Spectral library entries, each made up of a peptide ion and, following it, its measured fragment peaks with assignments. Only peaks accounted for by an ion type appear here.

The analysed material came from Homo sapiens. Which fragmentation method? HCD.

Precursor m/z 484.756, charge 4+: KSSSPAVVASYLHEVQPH
110.072 (30) <immonium H>, 136.076 (31) <immonium Y>, 143.119 (10) <AV-CO internal>, 156.078 (34) <y1>, 169.098 (6) <PA internal>,
171.114 (10) <AV internal>, 223.109 (9) <SY-CO internal>, 226.120 (6) <QP internal>, 235.120 (37) <y2-H2O>, 244.130 (9) <b5++>,
251.104 (6) <SY internal>, 253.131 (69) <y2>, 267.110 (7) <HE internal>, 304.130 (17) <ASY-H2O internal>, 322.141 (6) <ASY internal>,
363.180 (8) <y3-H2O>, 364.160 (11) <y3-NH3>, 372.189 (19) <b4-H2O>, 373.684 (25) <y6++>, 390.200 (27) <b4>,
480.261 (10) <y4>, 494.237 (20) <HEVQ internal>, 511.756 (10) <y8++>, 530.297 (7) <a6>, 540.279 (15) <b6-H2O>,
555.275 (32) <y9++>, 558.291 (100) <b6>, 581.790 (9) <y10-H2O++>, 582.284 (8) <y10-NH3++>, 590.793 (43) <y10++>,
609.302 (18) <y5>, 629.364 (8) <a7>, 639.347 (9) <b7-H2O>, 640.329 (29) <y11++>, 657.360 (64) <b7>,
746.359 (33) <y6>, 756.426 (8) <b8>, 859.442 (9) <y7>
Match confidence: 99%

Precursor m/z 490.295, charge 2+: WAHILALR
110.071 (32) <immonium H>, 158.095 (8) <y1-NH3>, 159.091 (18) <immonium W>, 175.119 (22) <y1>, 209.103 (12) <AH internal>,
223.155 (23) <HI-CO internal>, 230.129 (10) <a2>, 251.150 (17) <HI internal>, 258.123 (5) <b2>, 271.176 (5) <y2-NH3>,
288.203 (3) <y2>, 322.188 (5) <AHI internal>, 342.213 (2) <y3-NH3>, 359.240 (16) <y3>, 361.737 (100) <y6++>,
377.171 (5) <b3-H2O>, 395.182 (32) <b3>, 397.255 (20) <y7++>, 435.271 (4) <AHIL internal>, 455.299 (3) <y4-NH3>,
472.324 (88) <y4>, 480.271 (3) <a4>, 481.289 (2) <precursor-H2O++>, 481.782 (45) <precursor-NH3++>, 508.266 (4) <b4>,
585.408 (80) <y5>, 692.388 (3) <b6>, 722.466 (43) <y6>, 793.503 (21) <y7>
Match confidence: 99%

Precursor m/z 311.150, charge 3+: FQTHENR
110.072 (13) <immonium H>, 112.087 (2) <immonium R-NH3>, 120.081 (100) <immonium F>, 158.092 (2) <y1-NH3>, 175.119 (8) <y1>,
211.119 (1) <TH-CO internal>, 221.102 (1) <TH-H2O internal>, 239.114 (5) <TH internal>, 249.098 (1) <HE-H2O internal>, 259.108 (2) <b2-NH3>,
267.108 (2) <HE internal>, 272.135 (4) <y2-NH3>, 276.134 (1) <b2>, 278.135 (30) <y4++>, 289.161 (22) <y2>,
319.654 (2) <y5-H2O++>, 328.659 (12) <y5++>, 350.146 (8) <THE-H2O internal>, 368.154 (1) <THE internal>, 383.683 (18) <y6-H2O++>,
384.176 (40) <y6-NH3++>, 400.195 (5) <y3-H2O>, 401.178 (3) <y3-NH3>, 418.204 (34) <y3>, 538.239 (1) <y4-NH3>,
555.263 (19) <y4>, 656.310 (3) <y5>
Match confidence: 99%

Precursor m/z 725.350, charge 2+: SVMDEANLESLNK
129.103 (9) <y1-H2O>, 130.087 (2) <y1-NH3>, 147.114 (6) <y1>, 159.114 (100) <a2>, 187.109 (54) <b2>,
201.124 (2) <SL internal>, 217.083 (2) <ES internal>, 219.081 (5) <MD-CO internal>, 228.136 (3) <NL internal>, 244.131 (5) <y2-NH3>,
245.078 (7) <DE internal>, 247.076 (18) <MD internal>, 261.157 (21) <y2>, 297.121 (2) <EAN-H2O internal>, 315.131 (2) <EAN internal>,
316.116 (7) <DEA internal>, 318.149 (4) <b3>, 357.178 (2) <NLE internal>, 374.242 (8) <y3>, 376.119 (11) <MDE internal>,
415.169 (3) <b4-H2O>, 428.215 (2) <EANL internal>, 430.160 (3) <DEAN internal>, 433.178 (6) <b4>, 447.155 (5) <MDEA internal>,
461.274 (35) <y4>, 562.219 (3) <b5>, 572.307 (5) <y5-H2O>, 590.318 (25) <y5>, 615.249 (2) <b6-H2O>,
623.792 (2) <y11-NH3++>, 632.305 (3) <y11++>, 703.403 (15) <y6>, 800.421 (3) <y7-NH3>, 817.446 (29) <y7>,
842.372 (2) <b8-H2O>, 860.379 (2) <b8>, 871.462 (2) <y8-NH3>, 888.483 (34) <y8>, 999.514 (4) <y9-H2O>,
1017.529 (23) <y9>, 1114.544 (2) <y10-H2O>, 1115.534 (4) <y10-NH3>, 1132.555 (40) <y10>, 1245.594 (2) <y11-H2O>,
1246.574 (4) <y11-NH3>, 1263.597 (36) <y11>
Match confidence: 99%

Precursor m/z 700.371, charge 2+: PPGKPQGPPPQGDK
129.102 (36) <y1-H2O>, 130.086 (6) <y1-NH3>, 147.113 (13) <y1>, 155.082 (7) <PG internal>, 167.118 (2) <a2>,
186.124 (12) <GK internal>, 195.113 (8) <b2>, 226.119 (9) <PQ internal>, 244.129 (9) <y2-H2O>, 252.135 (8) <b3>,
262.140 (7) <y2>, 283.141 (5) <PQG internal>, 283.177 (48) <PGK internal>, 319.162 (23) <y3>, 380.230 (52) <b4>,
420.223 (4) <b9-NH3++>, 428.738 (5) <b9++>, 477.246 (2) <PQGPP internal>, 510.759 (14) <y10++>, 541.293 (5) <b11++>,
544.273 (15) <y5>, 574.808 (7) <y11++>, 592.269 (2) <PPPQGD internal>, 603.316 (8) <y12++>, 605.341 (12) <b6>,
627.318 (27) <b13++>, 641.326 (20) <y6>, 642.836 (2) <y13-H2O++>, 643.332 (9) <y13-NH3++>, 651.844 (71) <y13++>,
662.362 (15) <b7>, 691.366 (18) <precursor-H2O++>, 738.378 (22) <y7>, 759.419 (10) <b8>, 795.399 (30) <y8>,
856.464 (8) <b9>, 1020.512 (100) <y10>, 1081.579 (14) <b11>, 1138.601 (3) <b12>, 1148.604 (2) <y11>,
1205.625 (13) <y12>, 1253.623 (7) <b13>, 1302.681 (13) <y13>
Match confidence: 99%